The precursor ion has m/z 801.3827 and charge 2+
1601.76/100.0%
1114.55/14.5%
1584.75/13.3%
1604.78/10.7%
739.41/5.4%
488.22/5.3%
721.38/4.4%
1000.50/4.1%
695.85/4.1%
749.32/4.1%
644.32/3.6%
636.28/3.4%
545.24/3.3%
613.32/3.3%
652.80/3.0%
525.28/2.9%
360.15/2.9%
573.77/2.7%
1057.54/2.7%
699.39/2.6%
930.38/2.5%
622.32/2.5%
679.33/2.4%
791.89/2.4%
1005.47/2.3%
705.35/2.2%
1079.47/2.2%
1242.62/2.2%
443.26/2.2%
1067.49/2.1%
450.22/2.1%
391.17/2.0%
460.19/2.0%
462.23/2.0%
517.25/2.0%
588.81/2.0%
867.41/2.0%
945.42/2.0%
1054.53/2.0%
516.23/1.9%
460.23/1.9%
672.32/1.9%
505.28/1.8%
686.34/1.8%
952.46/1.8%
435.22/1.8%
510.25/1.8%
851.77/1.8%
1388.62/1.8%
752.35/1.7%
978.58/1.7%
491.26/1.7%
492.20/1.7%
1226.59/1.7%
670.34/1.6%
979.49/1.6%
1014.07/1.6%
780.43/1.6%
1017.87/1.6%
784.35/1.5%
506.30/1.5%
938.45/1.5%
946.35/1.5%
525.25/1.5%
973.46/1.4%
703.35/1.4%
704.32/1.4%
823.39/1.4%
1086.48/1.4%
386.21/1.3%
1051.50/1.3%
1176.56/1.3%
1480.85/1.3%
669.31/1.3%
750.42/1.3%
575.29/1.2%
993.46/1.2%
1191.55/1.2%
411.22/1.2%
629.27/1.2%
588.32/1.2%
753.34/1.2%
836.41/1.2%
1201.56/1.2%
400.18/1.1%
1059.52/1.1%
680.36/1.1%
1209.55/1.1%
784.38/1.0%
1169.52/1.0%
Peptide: PDFQGGFNTNLTYK (firm, 99%)
Modifications: none | Elemental formula: C73H104N18O23 | Calculated monoisotopic mass: 1600.7522 Da | Error: -0.8 ppm | Explained intensity: 50% | Neutral mass: 1600.751 Da | Residues whose order the peaks leave open: P1-F3, T9-L11, T12-K14
Peak identities:
b3 360.15
y3 411.22
b4 488.22
y4-H2O 506.30
b5 545.24
y12-H2O++ 686.34
y6-H2O 721.38
y6 739.41
b7 749.32
y7-NH3 836.41
y8 1000.50
y9 1057.54
y10 1114.55
b11 1191.55
y11 1242.62
prec 1601.76

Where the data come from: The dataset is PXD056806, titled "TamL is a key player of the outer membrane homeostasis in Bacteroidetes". Sample source (organism): Flavobacterium johnsoniae. Conditions of this sample: medium: CYE medium. Cleaved with trypsin. Which instrument? timsTOF Pro.